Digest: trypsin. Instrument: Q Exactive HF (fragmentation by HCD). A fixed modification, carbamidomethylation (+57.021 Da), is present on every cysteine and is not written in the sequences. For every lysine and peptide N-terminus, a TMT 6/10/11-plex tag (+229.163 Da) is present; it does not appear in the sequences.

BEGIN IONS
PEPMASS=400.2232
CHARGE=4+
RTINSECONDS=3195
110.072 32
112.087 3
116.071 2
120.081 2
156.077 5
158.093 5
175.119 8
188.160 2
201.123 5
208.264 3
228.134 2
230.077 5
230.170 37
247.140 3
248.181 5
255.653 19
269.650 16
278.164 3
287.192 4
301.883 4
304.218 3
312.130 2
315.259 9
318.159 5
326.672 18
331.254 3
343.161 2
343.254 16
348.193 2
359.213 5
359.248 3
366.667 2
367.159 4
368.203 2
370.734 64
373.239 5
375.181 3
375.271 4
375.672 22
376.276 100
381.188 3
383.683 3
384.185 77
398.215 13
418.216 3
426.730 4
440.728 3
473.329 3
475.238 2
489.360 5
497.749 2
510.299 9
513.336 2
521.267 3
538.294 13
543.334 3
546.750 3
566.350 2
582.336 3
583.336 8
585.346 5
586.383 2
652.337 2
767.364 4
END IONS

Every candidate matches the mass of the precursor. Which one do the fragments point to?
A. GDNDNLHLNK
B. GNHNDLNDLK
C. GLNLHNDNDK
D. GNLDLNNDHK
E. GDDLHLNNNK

(B)
b and y ions matched: 3 for A, 11 for B, 2 for C, 3 for D and 2 for E.

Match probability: 99%
Peak identities:
  110.072 imm(H)
  228.134 internal LN
  230.077 internal ND
  230.170 cleaved tag
  269.650 b3^2+
  287.192 b1
  318.159 b4-17^2+
  326.672 b4^2+
  343.161 internal NDL
  359.248 y1-17
  373.239 a2
  375.181 b5-18^2+
  375.672 b5-17^2+
  376.276 y1
  384.185 b5^2+
  440.728 b6^2+
  489.360 y2
  497.749 b7^2+
  510.299 a3
  521.267 b3-17
  538.294 b3
  546.750 b8-17^2+
  652.337 b4
  767.364 b5